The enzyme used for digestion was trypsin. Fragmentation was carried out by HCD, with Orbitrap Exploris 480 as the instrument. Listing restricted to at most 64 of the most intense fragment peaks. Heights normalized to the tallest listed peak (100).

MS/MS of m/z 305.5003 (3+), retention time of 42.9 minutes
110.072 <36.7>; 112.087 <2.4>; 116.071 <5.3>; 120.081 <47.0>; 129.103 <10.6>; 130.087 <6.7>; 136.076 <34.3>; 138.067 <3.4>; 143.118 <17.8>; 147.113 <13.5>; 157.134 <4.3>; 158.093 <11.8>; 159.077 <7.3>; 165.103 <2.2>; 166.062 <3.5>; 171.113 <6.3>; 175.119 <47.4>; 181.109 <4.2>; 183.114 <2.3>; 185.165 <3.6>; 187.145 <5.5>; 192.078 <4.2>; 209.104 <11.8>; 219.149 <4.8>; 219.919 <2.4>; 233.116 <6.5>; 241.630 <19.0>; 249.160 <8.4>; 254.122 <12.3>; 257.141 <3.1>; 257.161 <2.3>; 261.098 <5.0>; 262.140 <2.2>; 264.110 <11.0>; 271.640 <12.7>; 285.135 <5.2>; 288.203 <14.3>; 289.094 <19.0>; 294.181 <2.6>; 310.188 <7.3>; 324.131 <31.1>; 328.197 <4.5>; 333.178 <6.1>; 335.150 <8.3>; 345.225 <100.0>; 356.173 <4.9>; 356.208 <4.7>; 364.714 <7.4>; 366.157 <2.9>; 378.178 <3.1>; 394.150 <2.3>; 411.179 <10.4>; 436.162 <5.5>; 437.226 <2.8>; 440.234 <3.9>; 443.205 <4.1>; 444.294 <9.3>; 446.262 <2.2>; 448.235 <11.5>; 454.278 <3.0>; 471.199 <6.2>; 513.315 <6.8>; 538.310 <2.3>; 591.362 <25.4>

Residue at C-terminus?
R (arginine).

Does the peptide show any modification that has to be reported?
Negative.

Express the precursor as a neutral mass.
Using (m/z − 1.00728) × 3, the mass is 913.479 Da.

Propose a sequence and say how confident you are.
DAHFVGIR (very strong, 99%)

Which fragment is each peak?
110.072,imm. H
112.087,imm. R-NH3
120.081,imm. F
143.118,internal GI-CO
158.093,y1-NH3
159.077,a2
171.113,internal GI
175.119,y1
181.109,internal AH-CO
209.104,internal AH
257.141,internal HF-CO
285.135,internal HF
288.203,y2
324.131,b3
328.197,y3-NH3
345.225,y3
356.173,internal AHF
364.714,y6^2
443.205,a4
444.294,y4
471.199,b4
591.362,y5

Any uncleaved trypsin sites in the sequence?
No missed sites.

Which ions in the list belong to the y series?
y1, y2, y3, y4, y5 and y6.